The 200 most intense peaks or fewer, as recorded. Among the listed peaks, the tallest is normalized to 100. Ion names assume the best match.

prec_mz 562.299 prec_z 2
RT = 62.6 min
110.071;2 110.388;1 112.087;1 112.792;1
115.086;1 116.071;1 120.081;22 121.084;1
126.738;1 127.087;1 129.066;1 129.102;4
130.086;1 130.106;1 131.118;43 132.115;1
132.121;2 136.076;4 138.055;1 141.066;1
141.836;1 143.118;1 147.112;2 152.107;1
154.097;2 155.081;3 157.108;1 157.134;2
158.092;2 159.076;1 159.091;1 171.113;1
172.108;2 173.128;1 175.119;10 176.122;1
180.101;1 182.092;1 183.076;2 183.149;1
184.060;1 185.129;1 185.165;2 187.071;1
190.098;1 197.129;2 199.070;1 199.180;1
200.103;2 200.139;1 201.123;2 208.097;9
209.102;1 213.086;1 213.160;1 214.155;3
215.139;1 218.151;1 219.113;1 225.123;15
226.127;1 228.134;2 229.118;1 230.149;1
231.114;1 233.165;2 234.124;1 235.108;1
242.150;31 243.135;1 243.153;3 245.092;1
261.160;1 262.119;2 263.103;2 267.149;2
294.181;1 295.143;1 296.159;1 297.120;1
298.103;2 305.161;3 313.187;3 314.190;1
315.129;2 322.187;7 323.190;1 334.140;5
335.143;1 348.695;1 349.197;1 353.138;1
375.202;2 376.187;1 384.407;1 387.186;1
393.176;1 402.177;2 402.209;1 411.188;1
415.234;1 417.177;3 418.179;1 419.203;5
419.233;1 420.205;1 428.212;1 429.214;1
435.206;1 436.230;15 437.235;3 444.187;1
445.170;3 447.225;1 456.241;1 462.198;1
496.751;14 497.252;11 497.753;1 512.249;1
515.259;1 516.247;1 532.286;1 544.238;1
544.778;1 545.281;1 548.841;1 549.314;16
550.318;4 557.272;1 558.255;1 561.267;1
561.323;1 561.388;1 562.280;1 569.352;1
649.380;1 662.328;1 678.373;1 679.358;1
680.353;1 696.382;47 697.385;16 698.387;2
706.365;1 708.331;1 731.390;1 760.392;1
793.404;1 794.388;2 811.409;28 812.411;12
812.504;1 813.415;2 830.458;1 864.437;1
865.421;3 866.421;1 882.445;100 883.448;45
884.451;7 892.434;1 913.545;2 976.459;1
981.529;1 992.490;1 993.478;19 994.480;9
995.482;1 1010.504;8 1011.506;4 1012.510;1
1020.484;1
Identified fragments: 175.119 = y1 +R, 322.187 = y2 +F, 436.230 = y3 +N, 549.314 = y4 +I, 696.382 = y5 +F, 348.695 = y5++, 811.409 = y6 +D, 882.445 = y7 +A, 1010.504 = y8 +Q, 242.150 = b2 +LQ, 313.187 = b3 +A, 428.212 = b4 +D, 157.108 = y1-H2O, 158.092 = y1-NH3, 305.161 = y2-NH3, 419.203 = y3-NH3, 532.286 = y4-NH3, 679.358 = y5-NH3, 793.404 = y6-H2O, 794.388 = y6-NH3, 864.437 = y7-H2O, 865.421 = y7-NH3, 992.490 = y8-H2O, 993.478 = y8-NH3, 496.751 = y8-H2O++, 225.123 = b2-NH3, 296.159 = b3-NH3, 411.188 = b4-NH3, 557.272 = b5-H2O, 558.255 = b5-NH3, 214.155 = a2, 159.076 = int. AD-CO, 172.108 = int. QA-CO, 187.071 = int. AD, 200.103 = int. QA, 200.139 = int. IN-CO, 228.134 = int. IN, 233.165 = int. FI-CO, 234.124 = int. NF-CO, 235.108 = int. DF-CO, 261.160 = int. FI, 262.119 = int. NF, 263.103 = int. DF, 315.129 = int. QAD, 334.140 = int. ADF, 375.202 = int. FIN, 376.187 = int. DFI, 447.225 = int. ADFI, 462.198 = int. QADF, 112.087 = immonium R-NH3, 120.081 = immonium F, 121.084 = immonium F iso1, 176.122 = y1 iso1, 226.127 = b2-NH3 iso1, 243.153 = b2 iso1, 314.190 = b3 iso1, 323.190 = y2 iso1, 335.143 = int. ADF iso1, 349.197 = y5++ iso1, 420.205 = y3-NH3 iso1, 437.235 = y3 iso1, 497.252 = y8-H2O++ iso1, 497.753 = y8-H2O++ iso2, 550.318 = y4 iso1, 697.385 = y5 iso1, 698.387 = y5 iso2, 812.411 = y6 iso1, 813.415 = y6 iso2, 866.421 = y7-NH3 iso1, 883.448 = y7 iso1, 884.451 = y7 iso2, 994.480 = y8-NH3 iso1, 995.482 = y8-NH3 iso2, 1011.506 = y8 iso1, 1012.510 = y8 iso2
Candidates:
#1 LQADFINFR (near certain, 99%)
Modifications: none
Chemical formula: C52H78N14O14
Calculated mass: 1122.5822 Da
Bonds covered: 8 of 8
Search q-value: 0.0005
Measured neutral mass: 1122.583 Da
Order not fixed by the main ion series: none

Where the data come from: Proteins were subjected to digestion with trypsin. Setup: Orbitrap Exploris 480, HCD.